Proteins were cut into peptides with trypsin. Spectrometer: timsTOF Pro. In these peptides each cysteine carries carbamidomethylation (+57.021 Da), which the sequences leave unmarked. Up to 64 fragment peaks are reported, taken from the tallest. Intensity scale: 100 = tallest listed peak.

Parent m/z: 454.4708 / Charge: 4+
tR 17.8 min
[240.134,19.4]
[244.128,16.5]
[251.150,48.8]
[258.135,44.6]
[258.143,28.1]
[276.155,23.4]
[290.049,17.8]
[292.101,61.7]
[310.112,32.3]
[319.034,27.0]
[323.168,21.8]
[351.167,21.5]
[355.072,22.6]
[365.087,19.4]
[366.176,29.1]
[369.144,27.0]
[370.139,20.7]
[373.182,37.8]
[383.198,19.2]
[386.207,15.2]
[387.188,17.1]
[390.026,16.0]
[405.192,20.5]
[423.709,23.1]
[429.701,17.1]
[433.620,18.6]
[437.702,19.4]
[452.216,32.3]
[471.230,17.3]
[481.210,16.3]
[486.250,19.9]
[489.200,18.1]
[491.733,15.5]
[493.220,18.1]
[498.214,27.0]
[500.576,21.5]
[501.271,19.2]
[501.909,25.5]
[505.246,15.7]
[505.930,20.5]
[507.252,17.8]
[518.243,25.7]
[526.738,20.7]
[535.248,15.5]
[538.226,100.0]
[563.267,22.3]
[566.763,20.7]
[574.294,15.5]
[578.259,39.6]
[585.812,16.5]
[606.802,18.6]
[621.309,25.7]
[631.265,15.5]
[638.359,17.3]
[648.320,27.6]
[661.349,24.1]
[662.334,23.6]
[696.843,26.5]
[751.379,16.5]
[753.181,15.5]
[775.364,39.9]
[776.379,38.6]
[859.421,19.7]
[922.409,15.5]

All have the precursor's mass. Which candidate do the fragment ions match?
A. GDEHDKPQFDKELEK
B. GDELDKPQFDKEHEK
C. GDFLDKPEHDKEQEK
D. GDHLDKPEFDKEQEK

D. The matched b and y ions number 1 for A, 1 for B, 5 for C and 8 for D.

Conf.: 0.99
Peak annotations: {"y2-H2O": 258.143, "y2": 276.155, "b3-H2O": 292.101, "b3": 310.112, "int. DHL": 366.176, "b7-H2O^2+": 373.182, "y3-H2O": 386.207, "y3-NH3": 387.188, "b4-H2O": 405.192, "b8-H2O^2+": 437.702, "b12^3+": 471.230, "int. PEFD": 489.200, "y8-NH3^2+": 518.243, "y8^2+": 526.738, "b5": 538.226, "y9-NH3^2+": 566.763, "b6-H2O": 648.320, "y5": 661.349, "y11^2+": 696.843, "y6": 776.379}